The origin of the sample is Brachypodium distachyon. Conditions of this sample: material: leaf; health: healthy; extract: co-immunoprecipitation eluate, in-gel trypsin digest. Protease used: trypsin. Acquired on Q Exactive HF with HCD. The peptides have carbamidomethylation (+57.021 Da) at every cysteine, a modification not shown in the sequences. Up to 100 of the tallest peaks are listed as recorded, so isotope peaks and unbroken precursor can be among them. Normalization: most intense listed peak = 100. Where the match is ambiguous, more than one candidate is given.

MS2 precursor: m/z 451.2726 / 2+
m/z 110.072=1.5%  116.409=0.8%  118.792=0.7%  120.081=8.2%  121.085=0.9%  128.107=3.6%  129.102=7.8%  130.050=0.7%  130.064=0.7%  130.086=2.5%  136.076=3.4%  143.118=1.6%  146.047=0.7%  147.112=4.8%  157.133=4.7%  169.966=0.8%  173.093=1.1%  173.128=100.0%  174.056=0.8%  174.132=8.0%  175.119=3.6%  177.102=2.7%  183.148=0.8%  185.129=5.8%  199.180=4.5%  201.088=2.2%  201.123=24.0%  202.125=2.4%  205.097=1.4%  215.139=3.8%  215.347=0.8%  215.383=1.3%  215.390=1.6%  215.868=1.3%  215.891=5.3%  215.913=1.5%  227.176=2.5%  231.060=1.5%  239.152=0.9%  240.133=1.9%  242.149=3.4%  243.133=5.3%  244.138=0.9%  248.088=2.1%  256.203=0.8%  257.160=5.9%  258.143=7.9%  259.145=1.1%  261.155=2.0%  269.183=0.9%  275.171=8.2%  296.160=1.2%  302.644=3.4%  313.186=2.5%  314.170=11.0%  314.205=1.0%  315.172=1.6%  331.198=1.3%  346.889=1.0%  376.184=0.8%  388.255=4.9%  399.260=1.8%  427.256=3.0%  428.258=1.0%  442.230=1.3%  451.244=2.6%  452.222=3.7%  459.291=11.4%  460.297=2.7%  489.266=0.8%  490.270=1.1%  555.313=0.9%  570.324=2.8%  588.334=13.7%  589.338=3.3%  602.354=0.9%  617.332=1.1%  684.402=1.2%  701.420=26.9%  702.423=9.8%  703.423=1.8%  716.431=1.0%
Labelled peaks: y1 147.11; y2 275.17; y3 388.26; y4 459.29; y5 588.33; y6 701.42; b2 201.12; b3 314.21; y1-H2O 129.10; y1-NH3 130.09; y2-H2O 257.16; y2-NH3 258.14; y5-H2O 570.32; a2 173.13; int AL-CO 157.13; int EA-CO 173.09; int AL 185.13; int LL-CO 199.18; int EA 201.09; int LE-CO 215.14; int LL 227.18; int LQ 242.15; int LE 243.13; int LEA-H2O 296.16; int ALQ 313.19; int LEA 314.17; int LLEA 427.26; int EALQ 442.23; a2 iso1 174.13; b2 iso1 202.13; int LE iso1 244.14; y2-NH3 iso1 259.15; int LEA iso1 315.17; int LLEA iso1 428.26; y4 iso1 460.30; y5 iso1 589.34; y6 iso1 702.42; y6 iso2 703.42
Likeliest peptide: SLLEALQK (confident, 99%)
PTMs: none
Precursor error: +2.9 ppm
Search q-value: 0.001
Protein: DUF7148 domain-containing protein (LOC100843546, I1HTM9)
Protein positions: 178-185
Protein's organism: Brachypodium distachyon
Measured neutral mass: 900.531 Da